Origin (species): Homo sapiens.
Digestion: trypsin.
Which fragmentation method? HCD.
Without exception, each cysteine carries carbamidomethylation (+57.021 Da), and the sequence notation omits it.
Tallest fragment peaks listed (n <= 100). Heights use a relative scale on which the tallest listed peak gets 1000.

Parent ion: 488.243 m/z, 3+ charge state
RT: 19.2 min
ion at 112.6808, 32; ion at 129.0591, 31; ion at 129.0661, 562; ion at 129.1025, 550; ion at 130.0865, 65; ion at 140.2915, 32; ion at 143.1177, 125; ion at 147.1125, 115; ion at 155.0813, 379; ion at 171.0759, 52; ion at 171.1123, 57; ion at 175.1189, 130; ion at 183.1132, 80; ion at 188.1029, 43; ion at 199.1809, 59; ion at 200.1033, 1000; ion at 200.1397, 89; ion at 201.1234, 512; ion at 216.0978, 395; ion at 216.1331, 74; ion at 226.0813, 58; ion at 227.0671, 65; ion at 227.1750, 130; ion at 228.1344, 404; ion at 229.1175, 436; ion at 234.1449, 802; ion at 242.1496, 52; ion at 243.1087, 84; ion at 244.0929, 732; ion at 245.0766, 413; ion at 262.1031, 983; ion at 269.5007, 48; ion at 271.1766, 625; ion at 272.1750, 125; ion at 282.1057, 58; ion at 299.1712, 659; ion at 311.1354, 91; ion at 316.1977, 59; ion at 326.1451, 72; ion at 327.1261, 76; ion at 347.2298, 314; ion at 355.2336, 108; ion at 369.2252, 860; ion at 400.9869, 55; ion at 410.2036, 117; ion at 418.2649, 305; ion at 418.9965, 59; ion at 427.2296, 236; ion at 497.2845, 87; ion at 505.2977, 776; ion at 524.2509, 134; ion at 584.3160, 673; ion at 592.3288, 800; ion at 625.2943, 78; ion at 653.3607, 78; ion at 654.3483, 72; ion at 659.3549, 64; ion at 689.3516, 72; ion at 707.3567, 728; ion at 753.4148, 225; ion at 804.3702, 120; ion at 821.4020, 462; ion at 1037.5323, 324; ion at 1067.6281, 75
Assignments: 147.1125 = y1, 234.1449 = y2, 347.2298 = y3, 418.2649 = y4, 505.2977 = y5, 592.3288 = y6, 707.3567 = y7, 821.4020 = y8, 129.0661 = b2, 200.1033 = b3, 299.1712 = b4, 427.2296 = b5, 129.1025 = y1-H2O, 130.0865 = y1-NH3, 216.1331 = y2-H2O, 201.1234 = y4-NH3^2, 689.3516 = y7-H2O, 804.3702 = y8-NH3, 410.2036 = b5-NH3, 524.2509 = b6-NH3, 625.2943 = b7-NH3, 271.1766 = a4, 143.1177 = int. AV-CO, 171.1123 = int. AV, 188.1029 = int. NT-CO, 200.1397 = int. VQ-CO, 216.0978 = int. NT, 228.1344 = int. VQ, 243.1087 = int. QN
Suggested sequence: AGAVQNTNDSSALSK (99%)
Modified residues: none; Elemental formula: C58H99N19O25; Calculated mass: 1461.7059 Da; Explained intensity: 60%; Source protein: tRNA wybutosine-synthesizing protein 4 (LCMT2, O60294); Taxon: Homo sapiens; Stretches of unproven order: A1-G2, N6-T7